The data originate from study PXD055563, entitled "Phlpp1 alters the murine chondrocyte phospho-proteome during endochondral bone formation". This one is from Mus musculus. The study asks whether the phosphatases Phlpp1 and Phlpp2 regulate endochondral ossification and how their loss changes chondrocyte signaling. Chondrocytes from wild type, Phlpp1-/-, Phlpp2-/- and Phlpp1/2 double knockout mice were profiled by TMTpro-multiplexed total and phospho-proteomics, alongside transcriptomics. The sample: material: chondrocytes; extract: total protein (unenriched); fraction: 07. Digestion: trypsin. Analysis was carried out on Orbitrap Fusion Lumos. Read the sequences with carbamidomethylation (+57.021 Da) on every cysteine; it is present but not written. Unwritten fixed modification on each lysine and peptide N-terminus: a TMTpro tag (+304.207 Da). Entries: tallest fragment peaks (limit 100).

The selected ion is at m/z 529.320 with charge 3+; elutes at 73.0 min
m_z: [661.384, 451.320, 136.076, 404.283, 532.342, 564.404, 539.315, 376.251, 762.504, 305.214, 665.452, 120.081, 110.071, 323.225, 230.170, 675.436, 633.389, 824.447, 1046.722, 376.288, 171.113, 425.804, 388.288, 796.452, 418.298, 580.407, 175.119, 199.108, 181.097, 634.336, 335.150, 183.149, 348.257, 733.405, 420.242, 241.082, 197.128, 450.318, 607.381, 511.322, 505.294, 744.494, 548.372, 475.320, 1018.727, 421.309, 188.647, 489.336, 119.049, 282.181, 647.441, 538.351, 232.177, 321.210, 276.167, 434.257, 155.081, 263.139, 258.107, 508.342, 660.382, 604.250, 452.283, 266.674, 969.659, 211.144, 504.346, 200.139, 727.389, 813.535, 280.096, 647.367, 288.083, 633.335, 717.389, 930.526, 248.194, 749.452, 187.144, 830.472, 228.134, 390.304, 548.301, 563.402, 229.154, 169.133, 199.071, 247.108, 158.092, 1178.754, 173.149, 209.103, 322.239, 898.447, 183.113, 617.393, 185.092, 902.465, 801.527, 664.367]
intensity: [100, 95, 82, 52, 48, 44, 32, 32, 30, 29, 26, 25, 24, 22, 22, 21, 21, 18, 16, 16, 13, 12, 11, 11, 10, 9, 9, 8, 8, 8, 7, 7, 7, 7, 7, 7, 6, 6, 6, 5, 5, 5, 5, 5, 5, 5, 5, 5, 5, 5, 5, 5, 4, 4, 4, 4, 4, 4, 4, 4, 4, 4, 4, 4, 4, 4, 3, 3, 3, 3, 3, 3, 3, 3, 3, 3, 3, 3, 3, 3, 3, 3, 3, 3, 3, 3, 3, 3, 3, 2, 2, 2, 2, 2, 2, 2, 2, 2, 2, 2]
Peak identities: 136.076 imm Y, 171.113 PT-28 internal, 181.097 PT-18 internal, 199.108 PT internal, 258.107 QE internal, 305.214 cleaved tag, 376.288 a1, 404.283 b1, 451.320 y1, 504.346 a2, 532.342 b2, 564.404 y2, 633.389 a3, 647.441 y3-18, 661.384 b3, 665.452 y3, 744.494 y4-18, 762.504 y4, 796.452 a4, 824.447 b4
Top candidate: VQEYPTLK (99%)
Modified residues: only the fixed ones | Backbone bonds with an ion: 7 of 7 | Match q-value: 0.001 | From protein: E3 ubiquitin-protein transferase MAEA (Maea, Q4VC33) | Protein's organism: Mus musculus | Stretches of unproven order: none